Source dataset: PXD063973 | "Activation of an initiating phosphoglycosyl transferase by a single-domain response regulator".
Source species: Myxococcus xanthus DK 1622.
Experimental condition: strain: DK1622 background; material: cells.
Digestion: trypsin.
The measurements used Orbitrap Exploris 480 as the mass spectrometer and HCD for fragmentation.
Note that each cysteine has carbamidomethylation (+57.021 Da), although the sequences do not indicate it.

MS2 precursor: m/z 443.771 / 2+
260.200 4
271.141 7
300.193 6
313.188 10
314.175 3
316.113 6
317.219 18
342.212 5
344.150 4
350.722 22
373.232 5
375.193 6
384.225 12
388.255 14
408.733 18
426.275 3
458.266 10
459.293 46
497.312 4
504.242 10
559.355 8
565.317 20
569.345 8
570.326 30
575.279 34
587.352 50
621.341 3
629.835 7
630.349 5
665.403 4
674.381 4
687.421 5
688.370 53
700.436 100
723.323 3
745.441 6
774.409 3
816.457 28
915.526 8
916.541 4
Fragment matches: 317.219 y3 +LGK; 388.255 y4 +A; 459.293 y5 +A; 587.352 y6 +Q; 700.436 y7 +I; 350.722 y7++; 300.193 b3 +SVI; 570.326 b6 +QAA; 342.212 y7-NH3++; 665.403 b7-H2O; 271.141 int QAA; 313.188 int IQA; 384.225 int IQAA
Rank 1: SVIQAALGK [99%]
Mods: none | Calculated monoisotopic mass: 885.5284 Da | Intensity explained: 54% | Bond coverage: 5 of 8 | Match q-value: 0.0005 | Protein's organism: Myxococcus xanthus | Measured neutral mass: 885.527 Da
Likely also present: AEDVVKLAEEAR (3+), giving 316.113 b3; 504.242 y4; 575.279 y5; 816.457 y7; 915.526 y8